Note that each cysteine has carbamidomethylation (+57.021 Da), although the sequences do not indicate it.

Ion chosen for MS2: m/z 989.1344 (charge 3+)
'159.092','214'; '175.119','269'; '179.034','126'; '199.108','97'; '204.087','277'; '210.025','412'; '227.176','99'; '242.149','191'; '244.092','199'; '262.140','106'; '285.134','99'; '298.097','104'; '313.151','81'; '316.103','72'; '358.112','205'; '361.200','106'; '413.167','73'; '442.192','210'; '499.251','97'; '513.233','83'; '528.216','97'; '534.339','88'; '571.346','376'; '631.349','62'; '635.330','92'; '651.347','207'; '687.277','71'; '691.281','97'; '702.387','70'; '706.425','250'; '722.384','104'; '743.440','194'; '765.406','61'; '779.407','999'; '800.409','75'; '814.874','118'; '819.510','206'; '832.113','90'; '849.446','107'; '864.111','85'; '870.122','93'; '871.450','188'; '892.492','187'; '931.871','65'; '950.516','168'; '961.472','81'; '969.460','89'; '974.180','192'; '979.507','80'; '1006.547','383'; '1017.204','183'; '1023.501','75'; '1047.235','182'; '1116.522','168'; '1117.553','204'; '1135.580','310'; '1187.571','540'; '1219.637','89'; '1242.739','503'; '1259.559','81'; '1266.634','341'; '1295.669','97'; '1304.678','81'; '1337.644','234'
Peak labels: 175.119 y(1), 651.347 y(5), 722.384 y(6), 779.407 y(7), 892.492 y(8), 1006.547 y(9), 1135.580 y(10), 1266.634 y(11), 1337.644 y(12), 969.460 b(9), 1116.522 b(10), 1187.571 b(11), 814.874 b(15)^2+, 1117.553 y(10)-H2O, 242.149 LGA internal, 313.151 PTN internal, 442.192 PTNE internal, 513.233 PTNEA internal
Sequence: MGQPGHFTLFAPTNEAMENLGASFLER
P(correct): 90%
Chemical formula: C131H197N35O40S2 | Monoisotopic mass: 2964.3898 Da | Precursor error: -2.9 ppm | Neutral mass: 2964.381 Da

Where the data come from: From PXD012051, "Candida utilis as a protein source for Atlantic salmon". Sample source (organism): Salmo salar. Atlantic salmon were fed a fishmeal control diet or diets with soybean meal and/or Candida utilis yeast to study distal intestine responses and plasma proteome changes. Plasma from four fish per diet (fishmeal, soybean meal, soybean meal plus 200 g/kg C. utilis, fishmeal plus 200 g/kg C. utilis) was sampled after 30 days of feeding and analysed by label-free proteomics. Conditions of this sample: material: blood plasma. The digesting enzyme was trypsin. What were the spectra measured on? Q Exactive.